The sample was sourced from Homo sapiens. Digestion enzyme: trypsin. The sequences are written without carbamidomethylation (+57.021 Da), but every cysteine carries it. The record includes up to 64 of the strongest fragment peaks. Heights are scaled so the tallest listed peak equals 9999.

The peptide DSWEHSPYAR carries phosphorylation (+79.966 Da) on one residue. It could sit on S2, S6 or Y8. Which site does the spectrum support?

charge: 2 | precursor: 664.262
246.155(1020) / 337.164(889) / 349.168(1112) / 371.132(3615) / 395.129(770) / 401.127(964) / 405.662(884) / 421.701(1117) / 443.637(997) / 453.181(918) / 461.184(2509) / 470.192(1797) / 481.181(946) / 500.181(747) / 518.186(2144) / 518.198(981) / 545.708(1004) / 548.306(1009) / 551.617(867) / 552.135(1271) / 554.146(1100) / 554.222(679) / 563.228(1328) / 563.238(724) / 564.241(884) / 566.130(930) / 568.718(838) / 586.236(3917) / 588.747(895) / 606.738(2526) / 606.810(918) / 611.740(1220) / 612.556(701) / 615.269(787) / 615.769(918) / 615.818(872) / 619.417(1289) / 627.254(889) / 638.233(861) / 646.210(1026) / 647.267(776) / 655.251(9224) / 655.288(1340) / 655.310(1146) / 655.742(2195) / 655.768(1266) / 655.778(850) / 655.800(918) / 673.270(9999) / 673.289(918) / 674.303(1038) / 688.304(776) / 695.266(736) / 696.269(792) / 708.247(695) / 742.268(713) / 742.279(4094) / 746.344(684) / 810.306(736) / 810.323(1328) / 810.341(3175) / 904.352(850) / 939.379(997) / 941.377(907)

The modification is located at Y8, i.e. DSWEHSPY[Phospho]AR. On the basis of y4 at 586.236 and b6 at 742.279, the site that fits is Y8, not S6. Placement on Y8 fits y4 at 586.236, y5 at 673.270 and b6 at 742.279; placement on S2 does not.

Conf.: 99%
Assignments: y2 +AR 246.155 | y4 +PY[Phospho] 586.236 | y5 +S 673.270 | y6 +H 810.323 | y6++ 405.662 | y7 +E 939.379 | y7++ 470.192 | y8++ +W 563.228 | y9++ +S 606.738 | b4 518.186 | b5 +H 655.251 | b6 +S 742.279 | y7-H2O++ 461.184 | y8-H2O++ 554.222 | b3-H2O 371.132 | b4-H2O 500.181 | a5 627.254 | precursor-H3PO4++ 615.269 | precursor-NH3++ 655.742 | precursor-H3PO4++ M+1 615.769